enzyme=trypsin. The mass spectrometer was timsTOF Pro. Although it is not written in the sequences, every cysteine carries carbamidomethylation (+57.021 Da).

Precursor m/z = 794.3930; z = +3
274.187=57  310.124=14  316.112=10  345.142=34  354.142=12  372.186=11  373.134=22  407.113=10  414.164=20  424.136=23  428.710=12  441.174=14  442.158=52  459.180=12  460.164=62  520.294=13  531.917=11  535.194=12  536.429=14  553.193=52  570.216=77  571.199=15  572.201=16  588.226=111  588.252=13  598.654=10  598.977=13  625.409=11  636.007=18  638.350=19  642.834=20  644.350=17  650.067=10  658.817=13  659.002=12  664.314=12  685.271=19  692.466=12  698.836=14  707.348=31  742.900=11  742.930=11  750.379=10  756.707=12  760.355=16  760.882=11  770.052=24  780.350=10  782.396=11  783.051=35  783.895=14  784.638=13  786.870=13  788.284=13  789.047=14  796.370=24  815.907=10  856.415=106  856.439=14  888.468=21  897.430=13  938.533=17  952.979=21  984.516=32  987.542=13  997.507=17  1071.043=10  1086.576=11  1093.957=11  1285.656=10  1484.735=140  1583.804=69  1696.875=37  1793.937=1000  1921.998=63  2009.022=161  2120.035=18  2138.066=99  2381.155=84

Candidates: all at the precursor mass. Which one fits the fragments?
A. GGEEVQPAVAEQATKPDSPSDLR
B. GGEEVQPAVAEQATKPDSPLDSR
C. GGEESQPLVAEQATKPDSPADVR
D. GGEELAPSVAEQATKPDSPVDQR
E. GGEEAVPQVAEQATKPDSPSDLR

Answer: C

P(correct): 99%
Assignments: 1793.937 (y17) | 2009.022 (y19) | 1484.735 (y14) | 588.226 (b6) | 856.415 (y8) | 2138.066 (y20) | 2381.155 (precursor) | 570.216 (b6-H2O) | 1583.804 (y15) | 1921.998 (y18) | 460.164 (b5) | 274.187 (y2) | 442.158 (b5-H2O) | 1696.875 (y16) | 345.142 (a4) | 984.516 (y9) | 707.348 (y13^2) | 373.134 (b4) | 888.468 (y17-H2O^2) | 952.979 (y18-NH3^2) | 642.834 (y12^2) | 638.350 (internal-PLVAEQ) | 685.271 (b7) | 2120.035 (y20-H2O) | 571.199 (b6-NH3) | 783.895 (y15-NH3^2) | 698.836 (y13-NH3^2) | 897.430 (b9) | 428.710 (y8^2) | 372.186 (y3-NH3) | 780.350 (b8-H2O) | 316.112 (internal-GEE)